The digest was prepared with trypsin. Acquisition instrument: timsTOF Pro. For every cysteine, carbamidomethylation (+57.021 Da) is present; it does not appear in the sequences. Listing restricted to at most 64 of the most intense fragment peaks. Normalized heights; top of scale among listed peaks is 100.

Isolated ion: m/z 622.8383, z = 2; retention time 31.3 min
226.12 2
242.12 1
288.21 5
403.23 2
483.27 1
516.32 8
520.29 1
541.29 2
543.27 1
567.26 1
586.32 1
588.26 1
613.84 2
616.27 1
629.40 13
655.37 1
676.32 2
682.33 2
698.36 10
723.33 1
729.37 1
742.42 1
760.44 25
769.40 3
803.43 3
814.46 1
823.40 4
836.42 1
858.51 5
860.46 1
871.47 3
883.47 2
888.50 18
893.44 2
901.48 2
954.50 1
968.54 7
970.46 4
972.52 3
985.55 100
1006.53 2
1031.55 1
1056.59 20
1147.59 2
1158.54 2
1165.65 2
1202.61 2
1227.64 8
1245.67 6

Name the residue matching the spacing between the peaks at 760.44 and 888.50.
The step is 128.06; glutamine (Q) has residue mass 128.06 and matches it.

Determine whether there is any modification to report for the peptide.
Negative.

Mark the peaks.
288.21,y2 +LR
403.23,y3 +D
516.32,y4 +L
629.40,y5 +I
760.44,y6 +M
888.50,y7 +Q
985.55,y8 +P
1056.59,y9 +A
616.27,b6
729.37,b7 +I
871.47,y7-NH3
968.54,y8-NH3
520.29,y9-NH3++
242.12,b3-H2O
613.84,parent-H2O++
226.12,internal PQ
698.36,internal PQMILD

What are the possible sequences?
1. STAPQMILDLR | confident, 99%

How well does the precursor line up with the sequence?
Using the theoretical m/z of 622.8370, one obtains an error of +2.1 ppm.

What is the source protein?
AGC/RSK/RSK-UNCLASSIFIED protein kinase (L917_15977, W2KGA2), residues 311 to 321; it is shared, with other genes numbering 1.